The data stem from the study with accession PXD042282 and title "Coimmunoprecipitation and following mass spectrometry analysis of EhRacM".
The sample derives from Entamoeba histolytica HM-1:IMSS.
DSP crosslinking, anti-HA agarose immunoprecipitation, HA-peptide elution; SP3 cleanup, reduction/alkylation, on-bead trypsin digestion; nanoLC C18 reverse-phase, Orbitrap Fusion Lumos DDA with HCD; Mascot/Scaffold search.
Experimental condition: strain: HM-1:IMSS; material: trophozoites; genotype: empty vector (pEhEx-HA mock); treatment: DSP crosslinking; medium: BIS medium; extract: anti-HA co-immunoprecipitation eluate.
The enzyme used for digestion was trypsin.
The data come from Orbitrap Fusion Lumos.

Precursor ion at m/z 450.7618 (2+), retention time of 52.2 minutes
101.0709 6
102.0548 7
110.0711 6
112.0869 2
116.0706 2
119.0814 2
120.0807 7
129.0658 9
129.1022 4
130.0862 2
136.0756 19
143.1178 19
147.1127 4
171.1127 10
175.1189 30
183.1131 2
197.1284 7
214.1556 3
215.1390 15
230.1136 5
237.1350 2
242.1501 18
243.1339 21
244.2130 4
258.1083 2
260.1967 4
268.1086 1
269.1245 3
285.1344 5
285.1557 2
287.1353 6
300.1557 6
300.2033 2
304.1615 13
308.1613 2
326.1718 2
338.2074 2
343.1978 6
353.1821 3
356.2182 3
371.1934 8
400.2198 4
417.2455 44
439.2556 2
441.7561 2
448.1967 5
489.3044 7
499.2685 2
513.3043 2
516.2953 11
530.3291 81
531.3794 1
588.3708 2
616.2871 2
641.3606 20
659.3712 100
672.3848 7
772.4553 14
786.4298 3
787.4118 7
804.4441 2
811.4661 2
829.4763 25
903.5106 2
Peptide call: AGLEIIER
Probability: 0.99
Modifications: none | Molecular formula: C39H69N11O13 | Theoretical neutral mass: 899.5076 Da | Matched intensity: 77% | Measured neutral mass: 899.509 Da | Order taken from the database: none
Labelled peaks: 101.0709 a2+, 102.0548 E immonium, 112.0869 R-NH3 immonium, 129.0658 b2+, 143.1178 internal-GL-CO, 171.1127 internal-GL, 175.1189 y1+, 214.1556 a3+, 215.1390 internal-LE-CO, 242.1501 b3+, 243.1339 internal-LE, 287.1353 y2-NH3+, 300.1557 internal-GLE, 304.1615 y2+, 338.2074 internal-LEI-H2O, 343.1978 a4+, 353.1821 b4-H2O+, 356.2182 internal-LEI, 371.1934 b4+, 400.2198 y3-NH3+, 417.2455 y3+, 441.7561 precursor-H2O++, 513.3043 y4-NH3+, 530.3291 y4+, 641.3606 y5-H2O+, 659.3712 y5+, 772.4553 y6+, 811.4661 y7-H2O+, 829.4763 y7+